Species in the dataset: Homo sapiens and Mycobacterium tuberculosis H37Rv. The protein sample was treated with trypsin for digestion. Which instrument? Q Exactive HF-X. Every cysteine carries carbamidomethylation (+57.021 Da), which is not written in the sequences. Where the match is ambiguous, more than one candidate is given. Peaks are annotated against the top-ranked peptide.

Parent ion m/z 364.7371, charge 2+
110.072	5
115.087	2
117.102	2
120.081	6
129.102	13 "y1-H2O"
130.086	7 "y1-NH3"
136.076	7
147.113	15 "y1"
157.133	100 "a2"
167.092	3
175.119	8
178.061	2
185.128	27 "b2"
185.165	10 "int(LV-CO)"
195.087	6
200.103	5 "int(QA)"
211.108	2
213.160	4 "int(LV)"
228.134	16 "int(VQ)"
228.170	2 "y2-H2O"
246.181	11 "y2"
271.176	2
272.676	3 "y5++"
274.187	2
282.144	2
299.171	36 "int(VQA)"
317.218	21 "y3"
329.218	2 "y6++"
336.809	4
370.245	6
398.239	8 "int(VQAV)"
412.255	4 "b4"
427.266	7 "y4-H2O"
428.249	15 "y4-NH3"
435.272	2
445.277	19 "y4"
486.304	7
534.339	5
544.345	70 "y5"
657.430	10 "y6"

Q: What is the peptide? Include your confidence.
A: ALVQAVK
Confidence: confident, 99%

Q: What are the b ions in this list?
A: b2 and b4.

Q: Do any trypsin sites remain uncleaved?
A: None.

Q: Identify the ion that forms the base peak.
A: Assignment for m/z 157.133: a2, i.e. the first 2 residues (AL), charge 1+, minus CO.